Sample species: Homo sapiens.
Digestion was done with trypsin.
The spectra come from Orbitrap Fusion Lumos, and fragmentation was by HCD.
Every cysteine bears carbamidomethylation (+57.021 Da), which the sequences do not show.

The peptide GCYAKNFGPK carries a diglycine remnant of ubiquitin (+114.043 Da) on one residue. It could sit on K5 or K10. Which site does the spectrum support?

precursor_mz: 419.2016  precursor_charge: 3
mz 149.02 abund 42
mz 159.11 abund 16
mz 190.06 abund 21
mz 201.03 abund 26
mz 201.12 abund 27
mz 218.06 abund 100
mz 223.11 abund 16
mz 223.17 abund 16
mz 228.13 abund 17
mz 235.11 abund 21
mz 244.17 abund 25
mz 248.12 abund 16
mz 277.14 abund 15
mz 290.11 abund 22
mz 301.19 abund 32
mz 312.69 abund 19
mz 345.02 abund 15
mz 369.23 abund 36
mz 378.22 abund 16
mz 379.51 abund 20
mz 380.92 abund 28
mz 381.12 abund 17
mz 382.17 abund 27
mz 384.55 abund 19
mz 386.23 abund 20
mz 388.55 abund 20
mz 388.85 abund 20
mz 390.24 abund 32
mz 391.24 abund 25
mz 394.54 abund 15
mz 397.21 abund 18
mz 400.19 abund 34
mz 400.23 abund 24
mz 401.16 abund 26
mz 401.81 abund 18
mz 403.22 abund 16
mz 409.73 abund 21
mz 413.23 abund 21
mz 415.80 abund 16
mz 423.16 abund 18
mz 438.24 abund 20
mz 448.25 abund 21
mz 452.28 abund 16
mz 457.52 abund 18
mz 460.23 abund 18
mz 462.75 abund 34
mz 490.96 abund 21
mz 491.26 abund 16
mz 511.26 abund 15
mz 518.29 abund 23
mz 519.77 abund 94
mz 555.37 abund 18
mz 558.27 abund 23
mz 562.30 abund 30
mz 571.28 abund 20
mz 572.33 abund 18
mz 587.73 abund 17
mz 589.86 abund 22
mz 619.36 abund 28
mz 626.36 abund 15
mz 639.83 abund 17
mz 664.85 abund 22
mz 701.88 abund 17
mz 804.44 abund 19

So it is K5: GCYAK[+114.0429]NFGPK. Supporting ion data: y(2) at 244.17, y(3) at 301.19 and y(4) at 448.25. Fit: K5, not K10.

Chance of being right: 0.99
Identified fragments: 190.06 is a(2); 218.06 is b(2); 244.17 is y(2); 301.19 is y(3); 381.12 is b(3); 400.19 is y(9)+++; 438.24 is y(7)++; 448.25 is y(4); 511.26 is y(8)-NH3++; 519.77 is y(8)++; 562.30 is y(5); 804.44 is y(6)